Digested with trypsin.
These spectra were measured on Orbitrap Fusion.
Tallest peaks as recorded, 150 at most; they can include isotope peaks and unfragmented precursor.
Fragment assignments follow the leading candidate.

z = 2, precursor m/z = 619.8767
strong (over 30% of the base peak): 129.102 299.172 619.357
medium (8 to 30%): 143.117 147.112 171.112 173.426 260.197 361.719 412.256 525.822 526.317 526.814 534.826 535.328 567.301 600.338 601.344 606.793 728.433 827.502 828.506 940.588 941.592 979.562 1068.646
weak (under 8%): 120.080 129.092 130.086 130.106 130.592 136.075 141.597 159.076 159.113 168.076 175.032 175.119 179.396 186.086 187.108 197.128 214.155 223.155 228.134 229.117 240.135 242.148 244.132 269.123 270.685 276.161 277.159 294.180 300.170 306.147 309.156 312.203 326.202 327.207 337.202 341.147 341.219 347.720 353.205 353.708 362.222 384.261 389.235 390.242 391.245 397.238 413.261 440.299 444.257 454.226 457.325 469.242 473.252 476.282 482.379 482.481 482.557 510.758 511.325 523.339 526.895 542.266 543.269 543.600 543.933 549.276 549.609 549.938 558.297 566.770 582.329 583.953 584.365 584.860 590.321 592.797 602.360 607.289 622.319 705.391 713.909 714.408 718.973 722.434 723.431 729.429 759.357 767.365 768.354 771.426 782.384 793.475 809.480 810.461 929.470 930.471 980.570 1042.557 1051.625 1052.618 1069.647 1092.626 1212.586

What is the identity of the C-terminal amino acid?
Residue: lysine (K).

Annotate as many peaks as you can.
y1 +K 147.11
y2 +L 260.20
y3 +E 389.24
y5 +PN 600.34
y6 +K 728.43
y7 +V 827.50
y8 +I 940.59
y9 +Q 1068.65
y9(2+) 534.83
y10(2+) +V 584.37
b2 +AV 171.11
b3 +Q 299.17
b4 +I 412.26
b5 +V 511.33
b9 979.56
y1-H2O 129.10
y1-NH3 130.09
y5-H2O 582.33
y9-NH3 1051.63
y9-H2O(2+) 525.82
y9-NH3(2+) 526.32
a2 143.12
a4 384.26
internal-VQ 228.13
internal-PNE 341.15
internal-VQI 341.22
internal-KPNE 469.24
y1-H2O 13C 130.11
b4 13C 413.26
y9-NH3(2+) 13C 526.81
y9(2+) 13C 535.33
y5 13C 601.34
y7 13C 828.51
y8 13C 941.59
b9 13C 980.57
y9 13C 1069.65

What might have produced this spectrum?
{"AVQIVKPNELK": "99%"}

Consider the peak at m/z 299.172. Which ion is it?
Ion: b3. m/z: 299.172. Corresponds to the first 3 residues (AVQ), charge 1+.

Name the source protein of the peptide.
Alcohol dehydrogenase catalytic domain-containing protein (GPL26_23390, A0A3E2VFH9, Enterocloster citroniae), residues 3 to 13 (not unique: other genes encoding it, 2).

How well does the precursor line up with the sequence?
The m/z calculates to 619.8770, so the error is -0.5 ppm.